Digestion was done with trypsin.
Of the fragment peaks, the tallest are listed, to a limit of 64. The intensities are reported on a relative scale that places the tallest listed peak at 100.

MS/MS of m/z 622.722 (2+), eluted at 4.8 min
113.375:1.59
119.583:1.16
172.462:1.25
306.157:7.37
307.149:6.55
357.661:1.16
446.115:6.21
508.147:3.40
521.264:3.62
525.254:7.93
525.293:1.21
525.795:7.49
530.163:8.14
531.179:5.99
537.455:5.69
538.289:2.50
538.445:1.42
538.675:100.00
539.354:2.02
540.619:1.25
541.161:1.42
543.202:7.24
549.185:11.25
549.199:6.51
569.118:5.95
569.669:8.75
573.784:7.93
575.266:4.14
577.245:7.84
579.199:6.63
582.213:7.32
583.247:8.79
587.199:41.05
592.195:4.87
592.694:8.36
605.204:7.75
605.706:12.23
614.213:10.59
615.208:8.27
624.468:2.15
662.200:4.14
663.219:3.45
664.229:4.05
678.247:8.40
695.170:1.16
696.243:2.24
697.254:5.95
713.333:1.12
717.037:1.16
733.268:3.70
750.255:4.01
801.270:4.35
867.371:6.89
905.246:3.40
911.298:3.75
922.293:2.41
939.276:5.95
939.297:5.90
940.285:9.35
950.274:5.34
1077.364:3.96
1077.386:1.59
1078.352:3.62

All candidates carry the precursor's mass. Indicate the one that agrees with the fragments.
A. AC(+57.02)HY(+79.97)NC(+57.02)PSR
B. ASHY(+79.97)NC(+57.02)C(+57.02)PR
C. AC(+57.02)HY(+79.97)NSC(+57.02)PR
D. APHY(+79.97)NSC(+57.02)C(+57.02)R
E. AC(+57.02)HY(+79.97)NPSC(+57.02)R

D
Ion types: b and y; matched: 1 for A, 1 for B, 1 for C, 9 for D and 1 for E.

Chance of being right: 99%
Annotated peaks:
- b3, 306.157
- y7-NH3²⁺, 530.163
- b4-H2O, 531.179
- y7²⁺, 538.675
- b4, 549.185
- y4, 582.213
- y8²⁺, 587.199
- prec-NH3²⁺, 614.213
- b5, 663.219
- y5-H2O, 678.247
- y5, 696.243
- b6, 750.255
- y6, 939.276